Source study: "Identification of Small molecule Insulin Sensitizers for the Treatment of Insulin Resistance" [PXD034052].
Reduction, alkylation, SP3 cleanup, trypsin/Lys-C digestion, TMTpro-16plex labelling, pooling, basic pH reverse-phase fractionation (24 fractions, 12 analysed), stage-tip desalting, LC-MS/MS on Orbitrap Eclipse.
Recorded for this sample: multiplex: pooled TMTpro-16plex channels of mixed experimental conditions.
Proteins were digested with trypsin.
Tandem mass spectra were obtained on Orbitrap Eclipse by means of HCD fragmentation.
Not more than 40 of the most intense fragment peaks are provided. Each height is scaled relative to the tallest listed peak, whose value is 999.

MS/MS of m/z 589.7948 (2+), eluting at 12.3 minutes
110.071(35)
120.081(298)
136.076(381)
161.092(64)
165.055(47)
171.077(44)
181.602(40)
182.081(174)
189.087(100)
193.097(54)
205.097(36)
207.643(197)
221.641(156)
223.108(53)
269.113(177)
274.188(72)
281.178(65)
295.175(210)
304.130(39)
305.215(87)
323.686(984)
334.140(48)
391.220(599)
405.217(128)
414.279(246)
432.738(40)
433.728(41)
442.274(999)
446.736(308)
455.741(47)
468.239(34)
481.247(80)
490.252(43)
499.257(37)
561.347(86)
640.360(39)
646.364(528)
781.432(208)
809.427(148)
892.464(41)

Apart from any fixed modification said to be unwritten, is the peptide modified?
Yes. Reportable: a TMTpro tag on the N-terminus.

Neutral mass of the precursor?
By the relation M = (m/z − 1.00728) × 2, M is 1177.575 Da.

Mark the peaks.
y1 +Y = 182.08, y2 +S = 269.11, b1 +[+304.2071]-H = 442.27, b3 +FG = 646.36, b4 +Y = 809.43, b4^2 = 405.22, b5^2 +T = 455.74, b6^2 +S = 499.26, b5-H2O = 892.46, b5-H2O^2 = 446.74, b6-H2O^2 = 490.25, a1 = 414.28, a2 = 561.35, a4 = 781.43, int TS-CO = 161.09, int TS-H2O = 171.08, int TS = 189.09, int FG = 205.10, imm. H = 110.07, imm. F = 120.08, imm. Y = 136.08, whole tag = 305.22

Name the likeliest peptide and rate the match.
[+304.2071]-HFGYTSY
ID confidence: 98%
Could also be: none

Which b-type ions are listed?
b1, b3, b4, b5 and b6.

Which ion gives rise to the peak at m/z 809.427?
m/z 809.427 = b4; the first 4 residues (HFGY), charge 1+.